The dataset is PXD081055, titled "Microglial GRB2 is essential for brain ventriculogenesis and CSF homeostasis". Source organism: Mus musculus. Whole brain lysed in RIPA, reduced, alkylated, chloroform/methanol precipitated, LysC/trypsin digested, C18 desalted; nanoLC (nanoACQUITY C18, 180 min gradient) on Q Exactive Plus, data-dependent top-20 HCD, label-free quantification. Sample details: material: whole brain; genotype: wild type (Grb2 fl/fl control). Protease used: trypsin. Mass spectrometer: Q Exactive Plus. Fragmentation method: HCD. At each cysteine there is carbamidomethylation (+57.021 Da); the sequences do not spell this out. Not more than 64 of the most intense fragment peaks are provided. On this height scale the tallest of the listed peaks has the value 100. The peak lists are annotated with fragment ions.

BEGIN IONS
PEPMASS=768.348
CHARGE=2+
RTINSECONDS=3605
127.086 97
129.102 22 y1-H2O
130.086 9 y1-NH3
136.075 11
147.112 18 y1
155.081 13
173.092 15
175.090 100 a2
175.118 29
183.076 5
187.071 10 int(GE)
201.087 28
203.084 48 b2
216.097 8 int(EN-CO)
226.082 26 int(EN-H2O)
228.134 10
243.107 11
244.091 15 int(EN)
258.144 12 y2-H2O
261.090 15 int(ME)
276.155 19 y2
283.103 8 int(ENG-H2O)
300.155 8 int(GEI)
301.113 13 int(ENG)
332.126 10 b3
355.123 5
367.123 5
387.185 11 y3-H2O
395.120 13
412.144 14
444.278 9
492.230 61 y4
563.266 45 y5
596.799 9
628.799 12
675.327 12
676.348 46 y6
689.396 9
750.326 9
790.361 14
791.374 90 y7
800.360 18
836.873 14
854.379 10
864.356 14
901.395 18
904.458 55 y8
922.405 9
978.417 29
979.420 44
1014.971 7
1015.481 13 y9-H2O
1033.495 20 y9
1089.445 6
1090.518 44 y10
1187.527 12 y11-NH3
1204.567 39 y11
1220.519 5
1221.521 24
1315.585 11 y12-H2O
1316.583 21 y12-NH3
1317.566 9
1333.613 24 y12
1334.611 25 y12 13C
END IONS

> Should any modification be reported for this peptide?
None.

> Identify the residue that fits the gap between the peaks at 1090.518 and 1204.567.
The spacing comes out at 114.049. That corresponds to asparagine (N), residue mass 114.043.

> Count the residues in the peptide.
It contains 14 residues.

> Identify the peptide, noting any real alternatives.
1. AMENGEIDLASEEK: 0.99

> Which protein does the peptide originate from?
Oxysterol-binding protein-related protein 1 (Osbpl1a, Q91XL9), residues 880 to 893.

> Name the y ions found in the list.
y1, y2, y4, y5, y6, y7, y8, y9, y10, y11 and y12.